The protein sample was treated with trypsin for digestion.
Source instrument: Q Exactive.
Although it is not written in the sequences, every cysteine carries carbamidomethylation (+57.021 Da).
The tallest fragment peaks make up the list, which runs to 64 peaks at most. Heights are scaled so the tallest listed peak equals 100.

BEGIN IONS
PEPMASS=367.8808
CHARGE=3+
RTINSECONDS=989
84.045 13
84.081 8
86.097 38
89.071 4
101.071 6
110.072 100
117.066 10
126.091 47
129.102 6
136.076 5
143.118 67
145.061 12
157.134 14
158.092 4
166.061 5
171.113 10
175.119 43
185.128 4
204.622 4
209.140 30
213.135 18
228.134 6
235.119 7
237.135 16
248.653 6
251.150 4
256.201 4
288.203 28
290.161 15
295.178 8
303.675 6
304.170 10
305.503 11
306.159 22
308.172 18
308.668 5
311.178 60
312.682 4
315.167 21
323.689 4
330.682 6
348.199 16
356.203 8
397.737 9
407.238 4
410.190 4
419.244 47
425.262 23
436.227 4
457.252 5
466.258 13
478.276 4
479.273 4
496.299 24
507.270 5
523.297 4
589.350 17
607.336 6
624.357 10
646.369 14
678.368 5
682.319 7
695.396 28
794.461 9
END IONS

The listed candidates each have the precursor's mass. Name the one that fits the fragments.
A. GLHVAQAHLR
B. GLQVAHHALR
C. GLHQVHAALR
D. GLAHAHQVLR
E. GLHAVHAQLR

A

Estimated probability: 99%
Matched peaks: immonium Q-NH3 84.045; immonium L/I 86.097; immonium Q 101.071; immonium H 110.072; a2 143.118; y1-NH3 158.092; b2 171.113; y1 175.119; y3-NH3++ 204.622; int. HV-CO 209.140; y3++ 213.135; int. HV 237.135; y4++ 248.653; int. LH 251.150; y2 288.203; b3-H2O 290.161; b6++ 303.675; y5-NH3++ 304.170; b3 308.172; y8+++ 311.178; y5++ 312.682; y6++ 348.199; y7++ 397.737; b4 407.238; y3 425.262; int. HVAQ 436.227; y8++ 466.258; b5 478.276; y4-NH3 479.273; y4 496.299; y5-NH3 607.336; y5 624.357; y6-NH3 678.368; y6 695.396; y7 794.461